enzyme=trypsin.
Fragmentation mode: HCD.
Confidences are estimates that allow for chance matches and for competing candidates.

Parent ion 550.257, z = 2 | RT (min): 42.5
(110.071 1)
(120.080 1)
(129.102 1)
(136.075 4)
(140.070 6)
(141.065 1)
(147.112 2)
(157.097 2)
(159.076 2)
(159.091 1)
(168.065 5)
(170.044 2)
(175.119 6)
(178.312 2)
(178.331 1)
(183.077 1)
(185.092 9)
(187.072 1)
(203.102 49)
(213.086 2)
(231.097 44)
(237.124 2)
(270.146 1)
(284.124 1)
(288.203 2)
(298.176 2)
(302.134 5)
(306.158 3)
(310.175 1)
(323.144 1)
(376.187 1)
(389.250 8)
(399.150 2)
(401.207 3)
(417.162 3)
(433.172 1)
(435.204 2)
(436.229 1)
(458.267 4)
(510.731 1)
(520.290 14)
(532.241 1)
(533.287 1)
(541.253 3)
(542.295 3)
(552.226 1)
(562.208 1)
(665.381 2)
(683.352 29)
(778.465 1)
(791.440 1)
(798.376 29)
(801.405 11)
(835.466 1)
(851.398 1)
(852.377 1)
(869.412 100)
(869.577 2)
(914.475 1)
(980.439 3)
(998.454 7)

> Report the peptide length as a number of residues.
A total of 9 residues.

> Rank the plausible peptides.
TEADYMTLR (almost certain)

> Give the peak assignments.
imm. Y = 136.075; int(AD-CO) = 159.076; y1 = 175.119; int(AD) = 187.072; a2 = 203.102; b2-H2O = 213.086; b2 = 231.097; b3-H2O = 284.124; y2 = 288.203; b3 = 302.134; y3 = 389.250; b4-H2O = 399.150; b4 = 417.162; y4 = 520.290; prec-H2O²⁺ = 541.253; b5-H2O = 562.208; y5 = 683.352; y6 = 798.376; y7-H2O = 851.398; y7 = 869.412; y8-H2O = 980.439; y8 = 998.454

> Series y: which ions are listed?
y1, y2, y3, y4, y5, y6, y7 and y8.

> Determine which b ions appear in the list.
b2, b3 and b4.

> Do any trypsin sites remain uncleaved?
There are none.